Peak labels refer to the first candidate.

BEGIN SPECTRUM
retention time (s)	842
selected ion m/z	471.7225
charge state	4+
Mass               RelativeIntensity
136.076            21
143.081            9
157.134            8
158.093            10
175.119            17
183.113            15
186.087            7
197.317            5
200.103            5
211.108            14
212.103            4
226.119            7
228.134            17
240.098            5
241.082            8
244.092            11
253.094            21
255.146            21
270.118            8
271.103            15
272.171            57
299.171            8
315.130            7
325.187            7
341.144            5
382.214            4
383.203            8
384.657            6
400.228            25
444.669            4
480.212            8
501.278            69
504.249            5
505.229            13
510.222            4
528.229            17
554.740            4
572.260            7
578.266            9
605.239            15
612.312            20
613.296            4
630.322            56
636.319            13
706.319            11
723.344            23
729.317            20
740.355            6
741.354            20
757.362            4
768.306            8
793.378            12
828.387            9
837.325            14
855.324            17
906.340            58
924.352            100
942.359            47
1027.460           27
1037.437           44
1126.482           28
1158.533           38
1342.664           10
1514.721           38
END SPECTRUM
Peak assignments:
| m/z | ion |
|---|---|
| 175.12 | y1 +R |
| 272.17 | y2 +P |
| 400.23 | y3 +Q |
| 501.28 | y4 +T |
| 630.32 | y5 +E |
| 253.09 | b2 +DH |
| 605.24 | b5 +TNH |
| 768.31 | b6 +Y |
| 384.66 | b6++ |
| 855.32 | b7 +S |
| 942.36 | b8 +S |
| 528.23 | b9++ +L |
| 1126.48 | b10 +A |
| 158.09 | y1-NH3 |
| 255.15 | y2-NH3 |
| 383.20 | y3-NH3 |
| 612.31 | y5-H2O |
| 613.30 | y5-NH3 |
| 740.36 | y6-H2O |
| 741.35 | y6-NH3 |
| 757.36 | y13-NH3++ |
| 837.33 | b7-H2O |
| 924.35 | b8-H2O |
| 1037.44 | b9-H2O |
| 554.74 | b10-H2O++ |
| 200.10 | int. AQ |
| 226.12 | int. QP |
| 136.08 | Y immonium |
Hits:
- DHTNHYSSLAQETQPR | 99%
PTMs: none; Elemental formula: C78H118N26O29; Calculated monoisotopic mass: 1882.8558 Da; Error: +2.7 ppm; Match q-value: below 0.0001; Protein: C2H2-type domain-containing protein (SMACR_08333, A0A8S8ZIW4); Protein positions: 492-507; Protein's organism: Sordaria macrospora; Precursor neutral mass: 1882.861 Da

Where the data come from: Organism: Sordaria macrospora. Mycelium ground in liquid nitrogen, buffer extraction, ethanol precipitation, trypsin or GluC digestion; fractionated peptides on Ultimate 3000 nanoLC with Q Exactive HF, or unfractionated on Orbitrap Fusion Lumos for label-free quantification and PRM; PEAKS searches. Recorded for this sample: strain: R19027 (wild type); genotype: wild type; genome: PRJNA391581; material: mycelium; time: 7 days; medium: BMM liquid medium; method: trypsin digestion, pH 8. Protein digestion was performed with trypsin.